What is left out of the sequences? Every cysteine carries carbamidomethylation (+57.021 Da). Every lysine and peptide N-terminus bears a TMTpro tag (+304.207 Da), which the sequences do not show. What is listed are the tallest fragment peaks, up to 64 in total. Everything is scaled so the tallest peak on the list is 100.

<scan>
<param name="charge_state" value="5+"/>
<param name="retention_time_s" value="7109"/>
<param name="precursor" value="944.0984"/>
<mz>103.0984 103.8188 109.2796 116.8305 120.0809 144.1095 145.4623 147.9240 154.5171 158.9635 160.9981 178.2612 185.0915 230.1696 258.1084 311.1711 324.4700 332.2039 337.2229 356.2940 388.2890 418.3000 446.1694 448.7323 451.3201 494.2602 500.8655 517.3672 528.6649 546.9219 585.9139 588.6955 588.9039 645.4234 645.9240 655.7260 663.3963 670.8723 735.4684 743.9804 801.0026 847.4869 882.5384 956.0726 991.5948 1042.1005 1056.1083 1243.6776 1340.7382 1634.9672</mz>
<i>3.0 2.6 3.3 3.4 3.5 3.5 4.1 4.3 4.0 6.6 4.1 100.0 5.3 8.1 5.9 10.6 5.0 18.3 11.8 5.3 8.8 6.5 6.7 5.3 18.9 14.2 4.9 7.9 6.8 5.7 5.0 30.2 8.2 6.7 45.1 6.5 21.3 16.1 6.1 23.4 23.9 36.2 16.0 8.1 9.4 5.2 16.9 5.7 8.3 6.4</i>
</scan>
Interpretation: LVLNKNPVNYFAEVEQMAFDPSNM[Oxidation]PPGIEPSPDK (low); alternatively LVLNKNPVNYFAEVEQM[Oxidation]AFDPSNMPPGIEPSPDK (low)
Protein: Catalase (Cat, P24270)
Precursor neutral mass: 4715.456 Da
Ions assigned (top candidate): 451.3201 y1, 663.3963 y3, 332.2039 y3++, 847.4869 y5, 1243.6776 y9, 1340.7382 y10, 670.8723 y10++, 418.3000 b1, 517.3672 b2, 588.9039 b5++, 645.9240 b6++, 743.9804 b8++, 801.0026 b9++, 882.5384 b10++, 956.0726 b11++, 991.5948 b12++, 1056.1083 b13++, 735.4684 b8-NH3++, 185.0915 int PS, 258.1084 int EQ, 311.1711 int NPV, 446.1694 int PSNM[Oxidation], 494.2602 int PPGIE, 120.0809 immonium F

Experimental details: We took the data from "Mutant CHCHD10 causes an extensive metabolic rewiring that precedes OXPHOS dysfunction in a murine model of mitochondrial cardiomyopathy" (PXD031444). The biological material was derived from Mus musculus. Sample conditions: material: heart. Digest: trypsin. Measured on Orbitrap Fusion Lumos (HCD).